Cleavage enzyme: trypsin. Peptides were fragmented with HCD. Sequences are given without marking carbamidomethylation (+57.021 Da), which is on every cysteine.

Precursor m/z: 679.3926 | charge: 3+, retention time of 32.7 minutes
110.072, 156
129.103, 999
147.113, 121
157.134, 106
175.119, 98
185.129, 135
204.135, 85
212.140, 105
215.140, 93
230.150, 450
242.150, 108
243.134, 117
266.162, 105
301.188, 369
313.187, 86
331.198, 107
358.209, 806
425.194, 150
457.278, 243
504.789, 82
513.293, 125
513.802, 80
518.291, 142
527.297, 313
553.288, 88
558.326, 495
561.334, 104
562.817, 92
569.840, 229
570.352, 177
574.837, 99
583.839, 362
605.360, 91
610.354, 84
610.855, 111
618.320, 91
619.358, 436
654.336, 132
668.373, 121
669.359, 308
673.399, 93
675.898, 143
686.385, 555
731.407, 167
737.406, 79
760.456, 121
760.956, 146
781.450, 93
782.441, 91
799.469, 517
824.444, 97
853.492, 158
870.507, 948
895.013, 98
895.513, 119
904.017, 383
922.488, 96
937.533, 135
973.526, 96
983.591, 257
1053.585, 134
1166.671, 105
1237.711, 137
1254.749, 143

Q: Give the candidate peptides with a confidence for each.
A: TKTWHKGTLIAIQTVGPGK (near certain)

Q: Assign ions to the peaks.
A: [(129.103, "y1-H2O"), (870.507, "y9"), (358.209, "y4"), (686.385, "y7"), (799.469, "y8"), (558.326, "y6"), (230.150, "b2"), (619.358, "b11++"), (904.017, "y17++"), (301.188, "y3"), (583.839, "b10++"), (527.297, "b9++"), (669.359, "y7-NH3"), (983.591, "y10"), (457.278, "y5"), (853.492, "y16++"), (110.072, "immonium H"), (425.194, "internal-TWH"), (760.956, "y15++ M+1"), (1254.749, "y13"), (675.898, "b12++"), (518.291, "b9-H2O++"), (1237.711, "b11"), (185.129, "internal-IA"), (1053.585, "b9"), (654.336, "b5"), (147.113, "y1"), (668.373, "y7-H2O"), (760.456, "y15++"), (895.513, "y17-H2O++ M+1"), (610.855, "b11-H2O++ M+1"), (242.150, "internal-IQ"), (331.198, "b3"), (157.134, "internal-IA-CO"), (212.140, "b2-H2O"), (266.162, "internal-HK"), (1166.671, "b10"), (574.837, "b10-H2O++"), (895.013, "y17-H2O++"), (922.488, "b8-H2O"), (215.140, "internal-TL"), (553.288, "internal-KTWH"), (313.187, "b3-H2O"), (204.135, "y2"), (610.354, "b11-H2O++")]

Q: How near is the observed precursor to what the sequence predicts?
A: m/z (calc) = 679.3932; error = -0.9 ppm.

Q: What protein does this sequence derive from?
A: Histone-lysine N-methyltransferase SETDB1 (SETDB1, Q15047), residues 210 to 228.